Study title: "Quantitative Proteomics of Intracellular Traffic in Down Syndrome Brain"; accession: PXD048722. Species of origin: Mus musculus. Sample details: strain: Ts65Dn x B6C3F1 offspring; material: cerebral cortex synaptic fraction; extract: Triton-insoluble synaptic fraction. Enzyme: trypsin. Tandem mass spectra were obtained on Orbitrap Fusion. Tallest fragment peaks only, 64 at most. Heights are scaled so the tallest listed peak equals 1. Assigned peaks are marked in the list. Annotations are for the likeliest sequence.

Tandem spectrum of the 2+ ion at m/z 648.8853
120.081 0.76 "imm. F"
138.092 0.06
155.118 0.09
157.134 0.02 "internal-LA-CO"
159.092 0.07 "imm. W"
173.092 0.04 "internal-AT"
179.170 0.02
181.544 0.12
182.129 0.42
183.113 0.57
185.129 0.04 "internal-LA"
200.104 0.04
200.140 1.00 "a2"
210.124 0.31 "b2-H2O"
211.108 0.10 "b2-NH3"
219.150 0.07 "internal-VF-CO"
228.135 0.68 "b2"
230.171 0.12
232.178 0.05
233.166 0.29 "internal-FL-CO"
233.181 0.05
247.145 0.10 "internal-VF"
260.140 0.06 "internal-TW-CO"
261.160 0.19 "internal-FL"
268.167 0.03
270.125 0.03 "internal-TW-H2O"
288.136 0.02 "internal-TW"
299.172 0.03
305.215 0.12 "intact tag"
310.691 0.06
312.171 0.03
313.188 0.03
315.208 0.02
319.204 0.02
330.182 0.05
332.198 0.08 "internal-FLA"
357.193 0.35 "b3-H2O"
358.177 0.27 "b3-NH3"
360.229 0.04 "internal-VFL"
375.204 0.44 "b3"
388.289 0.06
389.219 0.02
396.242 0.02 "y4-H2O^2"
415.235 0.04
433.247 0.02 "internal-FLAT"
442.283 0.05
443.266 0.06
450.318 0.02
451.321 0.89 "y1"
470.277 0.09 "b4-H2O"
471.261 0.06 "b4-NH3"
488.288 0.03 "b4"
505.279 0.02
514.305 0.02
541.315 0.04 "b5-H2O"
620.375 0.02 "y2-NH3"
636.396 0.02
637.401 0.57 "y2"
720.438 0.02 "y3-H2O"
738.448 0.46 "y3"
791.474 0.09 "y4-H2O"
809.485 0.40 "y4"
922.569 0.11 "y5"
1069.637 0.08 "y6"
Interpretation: QVFLATWK(+304.21) - very high, 99%
PTMs: a TMTpro tag on K8
Monoisotopic mass: 1295.7562 Da
Intensity explained: 79%
Bond coverage: 6 of 7
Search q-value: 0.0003
Taxon: Mus musculus
Neutral mass: 1295.756 Da
Order not fixed by the main ion series: Q1-V2